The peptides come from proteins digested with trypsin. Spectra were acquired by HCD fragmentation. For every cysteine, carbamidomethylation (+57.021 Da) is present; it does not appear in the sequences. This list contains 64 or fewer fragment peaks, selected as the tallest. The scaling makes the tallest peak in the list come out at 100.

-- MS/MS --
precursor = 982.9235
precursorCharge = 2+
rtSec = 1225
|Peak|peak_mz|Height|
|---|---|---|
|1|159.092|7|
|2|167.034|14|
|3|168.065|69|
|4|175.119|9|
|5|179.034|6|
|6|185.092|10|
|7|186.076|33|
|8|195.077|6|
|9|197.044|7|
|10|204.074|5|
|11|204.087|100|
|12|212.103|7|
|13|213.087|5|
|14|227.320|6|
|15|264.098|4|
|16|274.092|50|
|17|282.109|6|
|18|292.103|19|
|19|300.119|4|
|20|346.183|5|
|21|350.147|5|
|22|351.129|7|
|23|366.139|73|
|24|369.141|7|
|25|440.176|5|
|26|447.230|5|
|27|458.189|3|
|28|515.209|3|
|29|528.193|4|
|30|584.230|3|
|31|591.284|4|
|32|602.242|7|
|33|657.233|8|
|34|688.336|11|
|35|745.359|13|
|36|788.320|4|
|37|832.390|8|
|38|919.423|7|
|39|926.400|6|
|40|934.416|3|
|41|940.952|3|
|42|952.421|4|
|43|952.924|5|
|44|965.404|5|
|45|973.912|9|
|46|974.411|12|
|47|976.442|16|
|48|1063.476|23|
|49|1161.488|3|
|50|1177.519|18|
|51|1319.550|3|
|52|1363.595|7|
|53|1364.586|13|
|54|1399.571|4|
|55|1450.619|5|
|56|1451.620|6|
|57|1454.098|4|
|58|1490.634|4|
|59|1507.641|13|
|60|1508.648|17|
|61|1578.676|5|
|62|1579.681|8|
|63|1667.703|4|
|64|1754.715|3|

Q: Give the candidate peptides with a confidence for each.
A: N[Deamidated]PSSAGSWNSGSSGPGSTGNR
Confidence: highly likely

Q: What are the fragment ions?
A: W immonium (159.092), y1 (175.119), a2 (185.092), b2-H2O (195.077), internal GPG (212.103), b2 (213.087), b3-H2O (282.109), b3 (300.119), y3 (346.183), b4-H2O (369.141), b5-H2O (440.176), y4 (447.230), b5 (458.189), b6 (515.209), b7-H2O (584.230), y6 (591.284), b7 (602.242), y7 (688.336), y8 (745.359), b8 (788.320), y9 (832.390), y10 (919.423), parent-H2O++ (973.912), parent-NH3++ (974.411), y11 (976.442), y12 (1063.476), y13 (1177.519), y14 (1363.595), y15 (1450.619), y15 M+1 (1451.620), y16-NH3 (1490.634), y16 (1507.641), y16 M+1 (1508.648), y17 (1578.676), y17 M+1 (1579.681)